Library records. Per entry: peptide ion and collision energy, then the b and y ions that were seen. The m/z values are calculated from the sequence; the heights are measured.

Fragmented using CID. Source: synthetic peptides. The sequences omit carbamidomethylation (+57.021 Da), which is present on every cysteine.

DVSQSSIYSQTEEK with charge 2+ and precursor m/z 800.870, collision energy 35
276.155:30 y2
302.135:10 b3
405.198:40 y3
430.193:30 b4
499.245:20 y8(2+)
506.246:180 y4
517.225:90 b5
586.278:40 y10(2+)
604.257:50 b6
634.304:100 y5
650.307:70 y11(2+)
693.823:510 y12(2+)
717.341:170 b7
721.336:570 y6
743.357:10 y13(2+)
880.405:220 b8
884.400:1000 y7
967.437:60 b9
997.484:240 y8
1084.516:310 y9
1095.495:100 b10
1171.548:330 y10
1196.543:80 b11
1299.606:30 y11
1325.586:40 b12
1386.638:40 y12
1454.628:60 b13

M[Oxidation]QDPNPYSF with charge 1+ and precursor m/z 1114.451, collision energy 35
391.128:140 b3
488.181:30 b4
513.234:280 y4
602.224:420 b5
627.277:40 y5
699.277:30 b6
724.330:1000 y6
839.357:300 y7
862.340:850 b7
949.372:690 b8
967.416:40 y8

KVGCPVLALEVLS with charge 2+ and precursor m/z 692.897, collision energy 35
219.134:40 y2
318.202:20 y3
413.236:30 b8(2+)
445.223:330 b4
447.245:40 y4
534.299:190 b10(2+)
542.276:30 b5
560.329:50 y5
583.834:1000 b11(2+)
631.366:120 y6
640.376:410 b12(2+)
641.344:430 b6
744.450:40 y7
754.428:160 b7
825.465:130 b8
938.549:160 b9
940.571:70 y9
1067.592:210 b10
1166.660:370 b11

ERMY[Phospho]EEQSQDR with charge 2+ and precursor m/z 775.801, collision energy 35
286.151:80 b2
290.146:150 y2
418.204:90 y3
446.194:50 y7(2+)
459.657:40 b6(2+)
505.237:450 y4
631.231:80 b9(2+)
633.295:760 y5
688.745:40 b10(2+)
711.279:1000 y10(2+)
762.338:130 y6
789.264:40 b5
891.380:90 y7
918.306:160 b6
1046.365:110 b7
1134.410:70 y8
1261.455:30 b9
1265.450:400 y9
1376.482:160 b10

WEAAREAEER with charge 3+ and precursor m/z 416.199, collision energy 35
175.119:30 y1
252.624:30 y4(2+)
304.162:110 y2
316.129:140 b2
317.146:30 y5(2+)
387.166:20 b3
395.196:50 y6(2+)
407.696:30 b7(2+)
430.715:130 y7(2+)
433.204:20 y3
466.233:1000 y8(2+)
472.217:20 b8(2+)
504.241:30 y4
530.755:370 y9(2+)

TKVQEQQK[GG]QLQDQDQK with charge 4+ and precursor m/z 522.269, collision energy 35
195.603:10 y3(2+)
229.142:20 b4(2+)
230.150:150 b2
259.632:30 y4(2+)
275.171:150 y2
293.663:80 b5(2+)
317.146:70 y5(2+)
329.218:40 b3
357.693:170 b6(2+)
362.196:40 b8(3+)
381.175:100 y6(2+)
390.198:110 y3
404.883:130 b9(3+)
415.546:20 y9(3+)
421.722:200 b7(2+)
437.717:180 y7(2+)
442.577:450 b10(3+)
457.277:160 b4
458.232:40 y10(3+)
485.263:800 b11(3+)
501.746:440 y8(2+)
542.791:110 b8(2+)
543.932:100 y12(3+)
566.292:50 b13(3+)
586.320:130 b5
604.634:260 b14(3+)
606.820:360 b9(2+)
619.641:720 y14(3+)
622.815:290 y9(2+)
633.284:1000 y5
647.320:70 b15(3+)
662.340:170 y15(3+)
663.362:390 b10(2+)
686.844:590 y10(2+)
714.378:50 b6
727.392:160 b11(2+)
750.874:70 y11(2+)
761.342:200 y6
784.905:40 b12(2+)
815.395:60 y12(2+)
842.437:40 b7
848.934:20 b13(2+)
874.427:40 y7
906.448:20 b14(2+)

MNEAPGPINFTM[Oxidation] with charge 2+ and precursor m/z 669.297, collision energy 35
246.091:70 b2
267.101:20 y2
375.133:80 b3
414.169:30 y3
446.170:420 b4
528.212:120 y4
543.223:10 b5
600.245:20 b6
641.296:50 y5
738.349:30 y6
795.371:30 y7
810.381:150 b8
892.423:1000 y8
924.424:30 b9
963.460:130 y9
1071.493:30 b10
1172.541:50 b11

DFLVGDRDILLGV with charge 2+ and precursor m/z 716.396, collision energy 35
263.103:91 b2
288.192:200 y3
376.187:218 b3
401.276:182 y4
402.206:36 b7(2+)
475.255:164 b4
514.360:91 y5
516.261:73 b9(2+)
528.806:109 y10(2+)
532.277:55 b5
572.803:345 b10(2+)
585.348:418 y11(2+)
629.387:127 y6
647.304:55 b6
657.856:127 b12(2+)
658.882:109 y12(2+)
785.488:55 y7
803.405:127 b7
900.515:91 y8
918.432:73 b8
957.536:527 y9
1031.516:436 b9
1056.605:182 y10
1144.600:1000 b10
1169.689:55 y11

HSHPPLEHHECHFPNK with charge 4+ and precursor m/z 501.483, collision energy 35
225.098:60 b2
230.109:10 b4(2+)
278.635:10 b5(2+)
311.141:10 y7(3+)
321.672:20 y5(2+)
335.177:20 b6(2+)
356.828:20 y8(3+)
358.208:90 y3
362.157:80 b3
399.698:50 b7(2+)
401.687:110 y6(2+)
402.514:40 y9(3+)
445.528:80 y10(3+)
454.532:60 b11(3+)
459.210:50 b4
466.208:90 y7(2+)
468.228:100 b8(2+)
483.223:270 y11(3+)
515.574:50 y12(3+)
534.738:110 y8(2+)
536.757:60 b9(2+)
547.925:1000 y13(3+)
549.241:310 b13(3+)
556.263:20 b5
581.592:20 b14(3+)
593.611:60 y14(3+)
601.279:170 b10(2+)
603.267:120 y9(2+)
619.606:150 b15(3+)
622.622:50 y15(3+)
642.336:50 y5
667.788:110 y10(2+)
669.347:20 b6
681.294:30 b11(2+)
724.330:40 y11(2+)
749.823:60 b12(2+)
772.857:130 y12(2+)
798.389:10 b7
802.366:30 y6
821.383:60 y13(2+)
823.357:50 b13(2+)
931.409:20 y7

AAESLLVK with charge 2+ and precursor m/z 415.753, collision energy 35
143.081:240 b2
147.113:60 y1
246.181:80 y2
272.124:60 b3
344.716:50 y6(2+)
359.265:70 y3
380.234:50 y7(2+)
472.349:50 y4
559.381:260 y5
585.324:50 b6
684.393:100 b7
688.424:1000 y6
759.461:50 y7

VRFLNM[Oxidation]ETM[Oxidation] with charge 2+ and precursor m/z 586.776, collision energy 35
166.053:60 y1
256.177:350 b2
267.101:350 y2
396.144:90 y3
403.245:70 b3
453.729:20 b7(2+)
504.253:270 b8(2+)
516.329:790 b4
537.241:70 y8(2+)
543.179:260 y4
630.372:350 b5
657.222:540 y5
770.306:50 y6
777.408:390 b6
906.450:560 b7
917.374:610 y7
1007.498:1000 b8
1073.475:10 y8

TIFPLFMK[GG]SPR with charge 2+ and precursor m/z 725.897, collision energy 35
215.139:20 b2
272.172:20 y2
359.204:80 y3
362.207:30 b3
459.260:10 b4
496.771:10 y7(2+)
545.297:590 y8(2+)
546.799:10 b8(2+)
572.344:20 b5
590.315:180 b9(2+)
601.342:60 y4
618.832:1000 y9(2+)
675.374:20 y10(2+)
732.382:70 y5
850.453:10 b7
879.451:90 y6
992.535:20 y7
1089.587:210 y8
1092.591:50 b8
1179.623:10 b9
1236.656:50 y9

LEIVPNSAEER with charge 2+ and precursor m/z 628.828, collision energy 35
243.134:190 b2
304.162:10 y2
356.218:280 b3
401.688:70 y7(2+)
433.204:10 y3
451.222:20 y8(2+)
455.286:320 b4
504.241:20 y4
507.764:50 y9(2+)
552.339:10 b5
572.286:30 y10(2+)
705.316:20 y6
802.369:1000 y7
901.437:140 y8
1014.521:150 y9